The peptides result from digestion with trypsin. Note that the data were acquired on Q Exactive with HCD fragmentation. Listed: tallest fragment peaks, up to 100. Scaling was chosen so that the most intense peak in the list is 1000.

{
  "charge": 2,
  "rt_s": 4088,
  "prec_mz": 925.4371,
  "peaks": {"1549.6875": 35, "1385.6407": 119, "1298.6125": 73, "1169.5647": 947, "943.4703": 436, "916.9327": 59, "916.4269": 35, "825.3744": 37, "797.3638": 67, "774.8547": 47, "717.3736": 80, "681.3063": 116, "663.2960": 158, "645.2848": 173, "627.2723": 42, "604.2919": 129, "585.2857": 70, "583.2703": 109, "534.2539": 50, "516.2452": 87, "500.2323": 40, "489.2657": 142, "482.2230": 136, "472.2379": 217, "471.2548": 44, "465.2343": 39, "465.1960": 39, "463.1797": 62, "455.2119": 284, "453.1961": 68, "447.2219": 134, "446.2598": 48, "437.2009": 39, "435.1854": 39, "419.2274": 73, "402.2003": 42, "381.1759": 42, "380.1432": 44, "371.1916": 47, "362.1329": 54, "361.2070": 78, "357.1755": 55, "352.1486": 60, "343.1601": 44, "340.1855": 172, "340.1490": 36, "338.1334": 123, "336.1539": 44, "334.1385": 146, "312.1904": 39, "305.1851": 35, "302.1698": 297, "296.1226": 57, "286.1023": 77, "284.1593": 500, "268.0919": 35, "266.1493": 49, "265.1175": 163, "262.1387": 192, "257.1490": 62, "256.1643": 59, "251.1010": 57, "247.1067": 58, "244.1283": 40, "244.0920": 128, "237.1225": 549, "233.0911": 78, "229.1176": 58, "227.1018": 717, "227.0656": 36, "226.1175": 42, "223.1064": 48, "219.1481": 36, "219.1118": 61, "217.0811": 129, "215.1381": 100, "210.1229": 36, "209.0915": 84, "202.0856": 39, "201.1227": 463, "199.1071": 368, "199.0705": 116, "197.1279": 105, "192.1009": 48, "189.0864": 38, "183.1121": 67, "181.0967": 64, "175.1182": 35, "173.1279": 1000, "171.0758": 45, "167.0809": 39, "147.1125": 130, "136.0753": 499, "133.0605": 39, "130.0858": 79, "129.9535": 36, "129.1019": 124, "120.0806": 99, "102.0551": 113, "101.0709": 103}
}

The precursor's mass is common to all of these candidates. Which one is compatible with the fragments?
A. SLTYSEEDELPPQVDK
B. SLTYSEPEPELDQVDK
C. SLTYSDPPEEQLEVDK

Result: B, SLTYSEPEPELDQVDK. b and y ions that find a matching peak: 14 for A, 18 for B and 10 for C.

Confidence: 0.99
Annotation: 147.1125 [y1+]; 262.1387 [y2+]; 361.2070 [y3+]; 489.2657 [y4+]; 604.2919 [y5+]; 717.3736 [y6+]; 943.4703 [y8+]; 472.2379 [y8++]; 1169.5647 [y10+]; 585.2857 [y10++]; 1298.6125 [y11+]; 1385.6407 [y12+]; 774.8547 [y13++]; 825.3744 [y14++]; 201.1227 [b2+]; 302.1698 [b3+]; 465.2343 [b4+]; 681.3063 [b6+]; 129.1019 [y1-H2O+]; 130.0858 [y1-NH3+]; 244.1283 [y2-H2O+]; 471.2548 [y4-H2O+]; 183.1121 [b2-H2O+]; 284.1593 [b3-H2O+]; 447.2219 [b4-H2O+]; 534.2539 [b5-H2O+]; 663.2960 [b6-H2O+]; 173.1279 [a2+]; 916.4269 [precursor-H2O++]; 189.0864 [int(SE-CO)]; 197.1279 [int(LT-H2O)]; 199.0705 [int(SE-H2O)]; 199.1071 [int(EP-CO)]; 209.0915 [int(EP-H2O)]; 215.1381 [int(LT)]; 217.0811 [int(SE)]; 223.1064 [int(YS-CO)]; 227.1018 [int(EP)]; 229.1176 [int(LD)]; 233.0911 [int(YS-H2O)]; 237.1225 [int(TY-CO)]; 244.0920 [int(DQ)]; 247.1067 [int(TY-H2O)]; 251.1010 [int(YS)]; 265.1175 [int(TY)]; 334.1385 [int(TYS-H2O)]; 340.1855 [int(PEL)]; 343.1601 [int(DQV)]; 352.1486 [int(TYS)]; 357.1755 [int(LDQ)]; 362.1329 [int(YSE-H2O)]; 380.1432 [int(YSE)]; 453.1961 [int(EPEP)]; 455.2119 [int(PELD)]; 583.2703 [int(PELDQ)]; 101.0709 [Q immonium]; 102.0551 [E immonium]; 136.0753 [Y immonium]; 916.9327 [precursor-H2O++ isotope]